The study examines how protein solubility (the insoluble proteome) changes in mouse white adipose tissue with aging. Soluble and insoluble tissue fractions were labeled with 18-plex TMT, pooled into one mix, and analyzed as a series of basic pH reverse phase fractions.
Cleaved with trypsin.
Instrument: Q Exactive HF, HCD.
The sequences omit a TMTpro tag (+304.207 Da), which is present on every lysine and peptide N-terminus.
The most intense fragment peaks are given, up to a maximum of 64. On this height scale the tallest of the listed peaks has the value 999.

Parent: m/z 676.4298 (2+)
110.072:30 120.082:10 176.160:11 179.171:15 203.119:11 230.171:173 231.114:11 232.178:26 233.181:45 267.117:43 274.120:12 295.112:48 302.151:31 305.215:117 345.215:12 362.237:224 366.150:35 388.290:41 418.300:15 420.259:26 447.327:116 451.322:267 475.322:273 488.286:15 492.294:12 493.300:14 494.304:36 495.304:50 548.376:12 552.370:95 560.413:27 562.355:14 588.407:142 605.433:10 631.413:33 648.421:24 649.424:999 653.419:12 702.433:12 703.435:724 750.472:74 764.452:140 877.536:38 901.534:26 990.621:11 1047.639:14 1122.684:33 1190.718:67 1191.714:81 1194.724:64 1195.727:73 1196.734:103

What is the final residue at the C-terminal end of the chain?
K = lysine.

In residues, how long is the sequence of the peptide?
Residues: 7.

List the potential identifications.
GIIDPTK, probability 0.95

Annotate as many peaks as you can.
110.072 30 none
120.082 10 none
176.160 11 none
179.171 15 none
203.119 11 none
230.171 173 none
231.114 11 none
232.178 26 none
233.181 45 none
267.117 43 none
274.120 12 none
295.112 48 none
302.151 31 none
305.215 117 intact tag
345.215 12 none
362.237 224 b1
366.150 35 none
388.290 41 none
418.300 15 none
420.259 26 none
447.327 116 a2
451.322 267 y1
475.322 273 b2
488.286 15 none
492.294 12 none
493.300 14 none
494.304 36 none
495.304 50 none
548.376 12 none
552.370 95 y2
560.413 27 a3
562.355 14 none
588.407 142 b3
605.433 10 none
631.413 33 y3-H2O
648.421 24 none
649.424 999 y3
653.419 12 none
702.433 12 none
703.435 724 b4
750.472 74 none
764.452 140 y4
877.536 38 y5
901.534 26 b6
990.621 11 y6
1047.639 14 none
1122.684 33 none
1190.718 67 none
1191.714 81 none
1194.724 64 none
1195.727 73 none
1196.734 103 none

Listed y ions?
y1, y2, y3, y4, y5 and y6.

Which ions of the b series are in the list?
b1, b2, b3, b4 and b6.